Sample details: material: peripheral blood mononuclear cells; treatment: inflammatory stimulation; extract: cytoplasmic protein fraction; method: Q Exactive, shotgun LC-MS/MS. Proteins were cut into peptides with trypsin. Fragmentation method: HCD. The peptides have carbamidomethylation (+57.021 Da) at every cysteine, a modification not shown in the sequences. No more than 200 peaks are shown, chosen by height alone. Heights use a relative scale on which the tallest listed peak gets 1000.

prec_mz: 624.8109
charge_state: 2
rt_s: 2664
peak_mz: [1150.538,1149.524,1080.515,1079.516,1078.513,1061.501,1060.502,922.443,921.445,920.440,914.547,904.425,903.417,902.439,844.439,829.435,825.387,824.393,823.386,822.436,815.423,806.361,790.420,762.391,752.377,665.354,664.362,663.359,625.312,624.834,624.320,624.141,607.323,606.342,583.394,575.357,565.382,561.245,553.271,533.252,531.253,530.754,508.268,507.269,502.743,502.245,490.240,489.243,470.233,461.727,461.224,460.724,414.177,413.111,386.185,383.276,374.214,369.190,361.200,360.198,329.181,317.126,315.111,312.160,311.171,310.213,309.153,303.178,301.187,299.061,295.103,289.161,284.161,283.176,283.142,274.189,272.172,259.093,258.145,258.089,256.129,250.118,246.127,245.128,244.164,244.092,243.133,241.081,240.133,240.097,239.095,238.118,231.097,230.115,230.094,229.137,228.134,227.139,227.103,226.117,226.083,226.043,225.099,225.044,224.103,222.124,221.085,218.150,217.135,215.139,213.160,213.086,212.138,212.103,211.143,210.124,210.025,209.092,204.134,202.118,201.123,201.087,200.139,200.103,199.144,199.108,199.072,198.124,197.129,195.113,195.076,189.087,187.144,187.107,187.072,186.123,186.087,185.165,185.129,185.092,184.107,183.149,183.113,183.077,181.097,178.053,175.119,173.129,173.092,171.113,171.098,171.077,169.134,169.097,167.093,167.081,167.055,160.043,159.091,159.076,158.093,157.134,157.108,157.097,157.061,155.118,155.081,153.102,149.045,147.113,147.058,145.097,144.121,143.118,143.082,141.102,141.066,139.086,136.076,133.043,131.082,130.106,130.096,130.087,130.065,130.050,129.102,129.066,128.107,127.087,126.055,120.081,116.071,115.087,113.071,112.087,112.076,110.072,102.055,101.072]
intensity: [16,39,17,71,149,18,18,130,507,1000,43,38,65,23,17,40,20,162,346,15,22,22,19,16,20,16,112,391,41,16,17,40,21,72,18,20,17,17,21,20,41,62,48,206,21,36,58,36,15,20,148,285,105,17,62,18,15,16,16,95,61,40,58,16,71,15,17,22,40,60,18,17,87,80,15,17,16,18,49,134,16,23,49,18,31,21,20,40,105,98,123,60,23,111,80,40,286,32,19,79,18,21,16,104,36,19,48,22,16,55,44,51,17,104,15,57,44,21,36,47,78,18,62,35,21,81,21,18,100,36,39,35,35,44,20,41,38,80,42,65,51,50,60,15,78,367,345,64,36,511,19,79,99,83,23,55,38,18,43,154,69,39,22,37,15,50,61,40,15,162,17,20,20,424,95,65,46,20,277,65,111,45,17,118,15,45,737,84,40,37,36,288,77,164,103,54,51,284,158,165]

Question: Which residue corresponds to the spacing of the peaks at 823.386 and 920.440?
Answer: Measured gap 97.054 versus residue mass 97.053: a match to proline (P).

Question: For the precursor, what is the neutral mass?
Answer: 1247.607 Da; that is (m/z − 1.00728) times 2.

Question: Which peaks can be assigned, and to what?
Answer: 175.119: y1; 303.178: y2; 360.198: y3; 507.269: y4; 606.342: y5; 663.359: y6; 823.386: y7; 920.440: y8; 460.724: y8++; 1078.513: y10; 171.113: b2; 228.134: b3; 329.181: b4; 157.108: y1-H2O; 158.093: y1-NH3; 490.240: y4-NH3; 806.361: y7-NH3; 903.417: y8-NH3; 502.245: y9-H2O++; 1060.502: y10-H2O; 530.754: y10-H2O++; 153.102: b2-H2O; 210.124: b3-H2O; 311.171: b4-H2O; 143.118: a2; 200.139: a3; 301.187: a4; 129.066: internal AG; 129.102: internal GV-CO; 131.082: internal GT-CO; 141.066: internal GT-H2O; 157.097: internal GV; 159.076: internal GT; 181.097: internal TP-H2O; 186.087: internal GQ; 199.108: internal TP; 212.103: internal AGT-H2O; 230.094: internal PC-CO; 230.115: internal AGT; 238.118: internal GTP-H2O; 256.129: internal GTP; 258.089: internal PC; 315.111: internal PCG; 317.126: internal CGV; 414.177: internal PCGV; 561.245: internal PCGVF; 101.072: Imm-Q; 112.087: Imm-R-NH3; 120.081: Imm-F; 133.043: Imm-C(cam); 144.121: a2 M+1; 229.137: b3 M+1; 231.097: internal PC-CO M+1; 259.093: internal PC M+1; 361.200: y3 M+1; 461.224: y8++ M+1; 461.727: y8++ M+2; 502.743: y9-H2O++ M+1; 508.268: y4 M+1; 531.253: y10-H2O++ M+1; 664.362: y6 M+1; 824.393: y7 M+1; 904.425: y8-NH3 M+1; 921.445: y8 M+1; 922.443: y8 M+2; 1061.501: y10-H2O M+1; 1079.516: y10 M+1; 1080.515: y10 M+2

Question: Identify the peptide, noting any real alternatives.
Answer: VAGTPCGVFGQR - near certain

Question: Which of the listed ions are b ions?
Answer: b2, b3 and b4.

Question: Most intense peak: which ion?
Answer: Ion y8 is the peak at m/z 920.440: the last 8 residues (PCGVFGQR), charge 1+.

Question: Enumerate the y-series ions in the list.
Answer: y1, y2, y3, y4, y5, y6, y7, y8 and y10.

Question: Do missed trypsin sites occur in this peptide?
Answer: No, none.